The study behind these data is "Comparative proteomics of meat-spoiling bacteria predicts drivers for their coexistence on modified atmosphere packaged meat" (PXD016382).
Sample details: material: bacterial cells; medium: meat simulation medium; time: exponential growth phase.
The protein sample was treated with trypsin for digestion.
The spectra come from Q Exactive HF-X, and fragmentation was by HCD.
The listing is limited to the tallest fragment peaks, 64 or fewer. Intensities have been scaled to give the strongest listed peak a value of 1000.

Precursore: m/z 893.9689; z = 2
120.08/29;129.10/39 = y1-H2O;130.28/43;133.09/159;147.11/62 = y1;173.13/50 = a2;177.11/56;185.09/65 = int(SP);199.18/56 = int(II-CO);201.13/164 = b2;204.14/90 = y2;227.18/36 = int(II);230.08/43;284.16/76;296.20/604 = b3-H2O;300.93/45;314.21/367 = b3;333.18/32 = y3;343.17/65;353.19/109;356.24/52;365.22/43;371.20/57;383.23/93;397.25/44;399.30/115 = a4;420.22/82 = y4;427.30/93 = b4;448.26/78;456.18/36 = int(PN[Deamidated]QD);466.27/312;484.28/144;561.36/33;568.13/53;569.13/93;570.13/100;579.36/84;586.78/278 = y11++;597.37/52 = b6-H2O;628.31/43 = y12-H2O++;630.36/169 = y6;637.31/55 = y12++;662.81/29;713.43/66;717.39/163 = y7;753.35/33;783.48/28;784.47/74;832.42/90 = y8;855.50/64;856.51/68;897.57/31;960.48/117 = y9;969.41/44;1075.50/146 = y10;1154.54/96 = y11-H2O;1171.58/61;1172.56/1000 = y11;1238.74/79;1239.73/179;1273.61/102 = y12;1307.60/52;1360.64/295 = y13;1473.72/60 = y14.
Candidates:
1. LSIISTPN[Deamidated]QDSPLSEGK - high
Explained intensity: 64% | Backbone bonds with an ion: 14 of 16